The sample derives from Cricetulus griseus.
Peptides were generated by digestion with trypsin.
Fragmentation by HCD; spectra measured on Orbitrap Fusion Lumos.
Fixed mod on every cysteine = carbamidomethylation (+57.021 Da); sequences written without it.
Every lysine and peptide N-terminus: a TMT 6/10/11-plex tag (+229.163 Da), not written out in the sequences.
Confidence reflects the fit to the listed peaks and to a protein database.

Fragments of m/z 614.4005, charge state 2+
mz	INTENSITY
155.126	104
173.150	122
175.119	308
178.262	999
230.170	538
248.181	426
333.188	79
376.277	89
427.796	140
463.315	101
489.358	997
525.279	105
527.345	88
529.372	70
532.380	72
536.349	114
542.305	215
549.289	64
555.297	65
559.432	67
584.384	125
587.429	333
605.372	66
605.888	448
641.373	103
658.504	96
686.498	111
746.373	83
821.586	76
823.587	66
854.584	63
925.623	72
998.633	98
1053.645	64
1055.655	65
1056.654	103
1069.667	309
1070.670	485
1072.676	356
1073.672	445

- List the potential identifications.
  KVPAAQR - 95%

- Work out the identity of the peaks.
  175.119: y1; 542.305: y5; 641.373: y6; 587.429: b1; 686.498: b2; 854.584: b4; 427.796: b4²⁺; 925.623: b5; 463.315: b5²⁺; 527.345: b6²⁺; 525.279: y5-NH3; 559.432: a1; 658.504: a2; 605.888: precursor-NH3²⁺; 230.170: whole tag

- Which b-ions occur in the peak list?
  b1, b2, b4, b5 and b6.